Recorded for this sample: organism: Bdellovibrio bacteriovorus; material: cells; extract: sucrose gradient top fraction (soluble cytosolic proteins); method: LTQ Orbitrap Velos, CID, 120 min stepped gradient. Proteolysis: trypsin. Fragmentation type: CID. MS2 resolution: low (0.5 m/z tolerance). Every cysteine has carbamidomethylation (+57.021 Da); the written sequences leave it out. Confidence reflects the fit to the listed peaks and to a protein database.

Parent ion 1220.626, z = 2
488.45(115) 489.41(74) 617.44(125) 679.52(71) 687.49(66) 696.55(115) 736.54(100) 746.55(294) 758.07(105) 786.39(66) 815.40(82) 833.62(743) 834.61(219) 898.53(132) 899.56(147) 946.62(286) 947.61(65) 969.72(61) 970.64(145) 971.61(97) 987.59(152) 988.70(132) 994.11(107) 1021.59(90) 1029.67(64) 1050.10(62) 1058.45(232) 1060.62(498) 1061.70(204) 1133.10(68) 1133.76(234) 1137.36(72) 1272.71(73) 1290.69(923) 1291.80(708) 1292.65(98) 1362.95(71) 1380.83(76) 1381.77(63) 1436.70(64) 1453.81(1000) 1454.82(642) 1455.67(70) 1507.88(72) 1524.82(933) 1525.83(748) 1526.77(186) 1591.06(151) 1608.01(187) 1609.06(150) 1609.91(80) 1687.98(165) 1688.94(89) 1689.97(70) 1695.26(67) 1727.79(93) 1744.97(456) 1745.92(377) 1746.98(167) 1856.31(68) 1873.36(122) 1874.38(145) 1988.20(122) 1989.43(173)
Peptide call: VILGANQGYAYTENLSEESLLR
Match confidence: 99%
Next best: n/a
Mods: none
Elemental formula: C107H170N28O37
Matched intensity: 78%
Bond coverage: 13 of 21
Protein: Peptidase (B9G79_13765, A0A1Z3NAW2)
Position in protein: 56-77
Species: Bdellovibrio bacteriovorus
Residues whose order the peaks leave open: V1-G4, N6-Q7, T12-E13, S19-R22
Matched peaks:
488.45	y4
617.44	y5
679.52	b7-NH3
696.55	b7
736.54	b8-NH3
746.55	y6
833.62	y7
834.61	y7 isotope
898.53	b9-H2O
899.56	b9-NH3
946.62	y8
947.61	y8 isotope
969.72	b10-H2O
970.64	b10-NH3
971.61	b10-NH3 isotope
987.59	b10
994.11	y17 2+
1029.67	y18 2+
1060.62	y9
1061.70	y9 isotope
1272.71	y11-H2O
1290.69	y11
1291.80	y11 isotope
1362.95	b13-H2O
1380.83	b13
1381.77	b13 isotope
1436.70	y12-NH3
1453.81	y12
1454.82	y12 isotope
1507.88	y13-NH3
1524.82	y13
1525.83	y13 isotope
1608.01	b15
1609.06	b15 isotope
1687.98	y14
1688.94	y14 isotope
1744.97	y15
1745.92	y15 isotope